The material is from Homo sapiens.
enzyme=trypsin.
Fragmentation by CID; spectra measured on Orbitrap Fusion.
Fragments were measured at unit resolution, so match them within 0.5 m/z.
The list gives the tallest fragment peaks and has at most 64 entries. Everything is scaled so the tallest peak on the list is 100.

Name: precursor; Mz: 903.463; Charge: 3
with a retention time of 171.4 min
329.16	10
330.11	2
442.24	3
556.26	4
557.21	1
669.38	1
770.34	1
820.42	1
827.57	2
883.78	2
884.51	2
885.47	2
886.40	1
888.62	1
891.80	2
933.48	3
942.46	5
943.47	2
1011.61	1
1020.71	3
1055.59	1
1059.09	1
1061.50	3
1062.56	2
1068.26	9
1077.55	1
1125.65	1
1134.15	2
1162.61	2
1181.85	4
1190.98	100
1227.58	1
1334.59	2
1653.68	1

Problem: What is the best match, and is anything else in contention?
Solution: [+229.1629]-AGLYGEIGATGDFGDIGDTINLPGR
Posterior probability: 99%

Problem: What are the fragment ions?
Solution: y3 (329.16), y4 (442.24), y5 (556.26), y6 (669.38), y9 (942.46), y10 (1055.59), y12 (1227.58), b6 (820.42), b7 (933.48), b9 (1061.50), b10 (1162.61), b16²⁺ (883.78), b19²⁺ (1020.71), b21²⁺ (1134.15), b22²⁺ (1190.98), b20-H2O²⁺ (1068.26), b22-H2O²⁺ (1181.85), y5 isotope (557.21), y9 isotope (943.47), b9 isotope (1062.56)

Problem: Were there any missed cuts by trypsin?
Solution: There are none.